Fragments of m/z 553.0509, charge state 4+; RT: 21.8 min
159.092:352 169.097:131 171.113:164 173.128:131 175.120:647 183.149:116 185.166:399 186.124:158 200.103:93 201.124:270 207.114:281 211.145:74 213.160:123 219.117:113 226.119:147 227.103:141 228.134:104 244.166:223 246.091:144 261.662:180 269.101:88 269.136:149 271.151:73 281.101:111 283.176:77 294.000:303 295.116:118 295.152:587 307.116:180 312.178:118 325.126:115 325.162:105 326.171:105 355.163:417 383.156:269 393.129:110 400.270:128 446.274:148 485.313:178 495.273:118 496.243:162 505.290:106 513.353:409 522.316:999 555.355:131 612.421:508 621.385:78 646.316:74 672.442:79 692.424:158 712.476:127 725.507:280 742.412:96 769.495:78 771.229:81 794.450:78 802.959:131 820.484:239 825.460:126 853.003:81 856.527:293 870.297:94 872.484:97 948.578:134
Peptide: LGGMM[Oxidation]VWDLNKKQAVPLHR
Reliability: 0.60
Lower-ranked matches: LGGM[Oxidation]MVWDLNKKQAVPLHR (0.40)
The site of the modification is ambiguous.
Observed mass: 2208.174 Da
Peak assignments (top candidate):
ion	m/z
imm(W)	159.09
b2+	171.11
y1+	175.12
b3+	228.13
int. GGM	246.09
y4++	261.66
y2-NH3+	295.15
y2+	312.18
int. GGMM[Oxidation]	393.13
y4-NH3+	505.29
y4+	522.32
y5+	621.39
y6+	692.42
y13-NH3++	794.45
y13++	802.96
y7+	820.48
y8+	948.58

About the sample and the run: The sample originates from Nitrospira moscoviensis. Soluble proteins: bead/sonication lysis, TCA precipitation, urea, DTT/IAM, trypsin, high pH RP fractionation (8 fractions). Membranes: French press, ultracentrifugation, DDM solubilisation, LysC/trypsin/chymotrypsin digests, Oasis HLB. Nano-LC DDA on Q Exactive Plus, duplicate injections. Digest: trypsin.